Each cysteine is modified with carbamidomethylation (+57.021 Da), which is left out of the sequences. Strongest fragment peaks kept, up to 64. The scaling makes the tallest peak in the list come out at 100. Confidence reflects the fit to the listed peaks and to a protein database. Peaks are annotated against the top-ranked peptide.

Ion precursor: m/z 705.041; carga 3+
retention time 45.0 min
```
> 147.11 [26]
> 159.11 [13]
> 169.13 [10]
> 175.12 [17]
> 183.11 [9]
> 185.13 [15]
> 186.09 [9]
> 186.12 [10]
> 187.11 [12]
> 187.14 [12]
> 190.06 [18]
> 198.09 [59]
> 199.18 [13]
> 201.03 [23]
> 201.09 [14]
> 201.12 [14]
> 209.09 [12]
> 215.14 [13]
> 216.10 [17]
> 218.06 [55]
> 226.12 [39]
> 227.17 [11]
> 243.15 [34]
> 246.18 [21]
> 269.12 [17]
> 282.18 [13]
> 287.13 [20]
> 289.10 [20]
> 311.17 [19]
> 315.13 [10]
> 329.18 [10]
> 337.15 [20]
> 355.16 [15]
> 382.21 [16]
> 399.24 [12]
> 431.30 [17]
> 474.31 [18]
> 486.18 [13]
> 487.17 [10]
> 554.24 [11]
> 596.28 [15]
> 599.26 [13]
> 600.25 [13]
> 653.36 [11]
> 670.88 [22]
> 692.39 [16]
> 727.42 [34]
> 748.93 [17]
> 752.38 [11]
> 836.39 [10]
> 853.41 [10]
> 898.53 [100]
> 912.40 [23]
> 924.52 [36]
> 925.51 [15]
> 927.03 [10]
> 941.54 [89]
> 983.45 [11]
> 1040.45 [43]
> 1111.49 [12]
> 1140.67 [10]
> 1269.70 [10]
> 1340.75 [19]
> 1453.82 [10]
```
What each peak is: -
Assignment: no peptide assigned

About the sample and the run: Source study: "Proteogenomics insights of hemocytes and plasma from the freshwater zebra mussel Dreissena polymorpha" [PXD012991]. The sample analysed here came from Dreissena polymorpha. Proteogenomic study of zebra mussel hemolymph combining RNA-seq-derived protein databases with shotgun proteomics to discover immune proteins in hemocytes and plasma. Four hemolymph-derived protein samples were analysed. enzyme=trypsin. MS instrument: Q Exactive.